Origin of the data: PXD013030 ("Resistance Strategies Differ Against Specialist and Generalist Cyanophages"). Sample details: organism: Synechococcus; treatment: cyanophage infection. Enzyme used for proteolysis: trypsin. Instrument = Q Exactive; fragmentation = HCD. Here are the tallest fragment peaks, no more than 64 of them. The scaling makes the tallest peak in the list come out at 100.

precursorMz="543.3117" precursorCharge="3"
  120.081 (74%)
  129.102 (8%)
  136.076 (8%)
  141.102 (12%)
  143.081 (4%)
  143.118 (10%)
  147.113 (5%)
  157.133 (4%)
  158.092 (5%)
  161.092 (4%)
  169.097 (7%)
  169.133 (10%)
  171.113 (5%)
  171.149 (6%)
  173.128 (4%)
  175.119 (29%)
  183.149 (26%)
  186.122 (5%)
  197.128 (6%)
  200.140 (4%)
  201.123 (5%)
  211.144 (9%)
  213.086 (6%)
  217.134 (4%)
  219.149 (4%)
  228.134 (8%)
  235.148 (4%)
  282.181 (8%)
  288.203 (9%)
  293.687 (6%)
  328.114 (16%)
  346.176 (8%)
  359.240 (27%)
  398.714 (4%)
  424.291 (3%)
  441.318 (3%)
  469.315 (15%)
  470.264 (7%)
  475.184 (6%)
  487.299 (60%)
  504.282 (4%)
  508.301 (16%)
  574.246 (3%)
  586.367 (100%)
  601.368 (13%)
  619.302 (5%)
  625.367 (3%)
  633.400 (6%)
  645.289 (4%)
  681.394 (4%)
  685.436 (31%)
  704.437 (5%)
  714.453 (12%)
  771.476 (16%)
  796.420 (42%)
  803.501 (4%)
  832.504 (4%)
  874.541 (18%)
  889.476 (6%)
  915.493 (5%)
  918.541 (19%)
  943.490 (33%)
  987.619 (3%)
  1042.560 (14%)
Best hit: K[+57.0215]LGLPDDFVVQAIR
Confidence in the match: toss-up
Next best: [+57.0215]-KLGLPDDFVVQAIR (toss-up)
Labelled peaks, assuming the first: 120.08 [imm F] | 141.10 [b2-H2O^2] | 143.12 [int(LG-CO)] | 158.09 [y1-NH3] | 171.11 [int(LG)] | 175.12 [y1] | 183.15 [int(LP-CO)] | 200.14 [int(VQ-CO)] | 211.14 [int(LP)] | 213.09 [int(PD)] | 228.13 [int(VQ)] | 282.18 [b2-NH3] | 288.20 [y2] | 293.69 [y5^2] | 328.11 [int(PDD)] | 359.24 [y3] | 398.71 [b7^2] | 441.32 [a4] | 469.32 [b4] | 475.18 [int(PDDF)] | 487.30 [y4] | 586.37 [y5] | 681.39 [b6] | 685.44 [y6] | 796.42 [b7] | 832.50 [y7] | 915.49 [a8] | 943.49 [b8] | 1042.56 [b9]